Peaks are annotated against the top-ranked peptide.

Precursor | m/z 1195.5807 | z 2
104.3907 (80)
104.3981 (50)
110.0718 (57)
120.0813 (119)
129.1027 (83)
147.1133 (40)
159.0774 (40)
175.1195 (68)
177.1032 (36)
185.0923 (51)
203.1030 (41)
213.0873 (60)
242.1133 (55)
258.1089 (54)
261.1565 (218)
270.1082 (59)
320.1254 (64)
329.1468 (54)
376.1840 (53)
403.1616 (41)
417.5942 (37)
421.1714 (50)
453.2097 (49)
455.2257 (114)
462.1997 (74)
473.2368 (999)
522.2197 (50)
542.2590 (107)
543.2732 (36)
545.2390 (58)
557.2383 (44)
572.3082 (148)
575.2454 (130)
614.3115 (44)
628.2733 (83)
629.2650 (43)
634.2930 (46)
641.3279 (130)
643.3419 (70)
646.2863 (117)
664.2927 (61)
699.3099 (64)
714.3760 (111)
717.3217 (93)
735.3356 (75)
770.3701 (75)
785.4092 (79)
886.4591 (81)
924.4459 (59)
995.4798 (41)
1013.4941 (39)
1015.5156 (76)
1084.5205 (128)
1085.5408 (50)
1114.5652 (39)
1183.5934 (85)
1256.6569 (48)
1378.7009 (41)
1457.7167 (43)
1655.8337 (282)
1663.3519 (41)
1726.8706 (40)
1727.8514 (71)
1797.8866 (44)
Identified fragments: 473.2368 y5, 1655.8337 y19, 261.1565 y3, 572.3082 y6, 575.2454 b6-H2O, 120.0813 imm(F), 646.2863 b7-H2O, 455.2257 y5-H2O, 714.3760 y8, 717.3217 b8-H2O, 129.1027 y1-H2O, 886.4591 y10, 785.4092 y9, 1015.5156 y11, 735.3356 b8, 643.3419 y7, 320.1254 internal-GFD, 664.2927 b7, 213.0873 internal-PD, 270.1082 internal-PDG, 242.1133 b3-H2O, 258.1089 internal-DAA, 329.1468 internal-DAAA, 376.1840 y4, 185.0923 b2-H2O, 1085.5408 y25-H2O^2, 421.1714 internal-TGFD, 522.2197 b5, 1256.6569 y14, 1797.8866 y21, 1457.7167 y17, 203.1030 b2, 1726.8706 y20, 147.1133 y1, 159.0774 internal-TG, 1114.5652 y12
Possible peptides: {"TTGFDAAAPTGGSAAVETAAAVPDGGK": "99%"}
PTMs: none | Calculated mass: 2389.1397 Da | Error: +3.0 ppm | Intensity explained: 69% | Source protein: Electron transfer flavoprotein subunit alpha (etfA, A0A0H3LHL0) | Residues: 151-177 | Measured neutral mass: 2389.147 Da | Stretches of unproven order: G3-D5, P9-T10, G11-S13

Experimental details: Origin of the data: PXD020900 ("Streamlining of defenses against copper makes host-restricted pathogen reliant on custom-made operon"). Derived from Bordetella bronchiseptica. Sample details: material: cells; medium: Stainer-Scholte medium. Enzyme: trypsin. Measured on Q Exactive.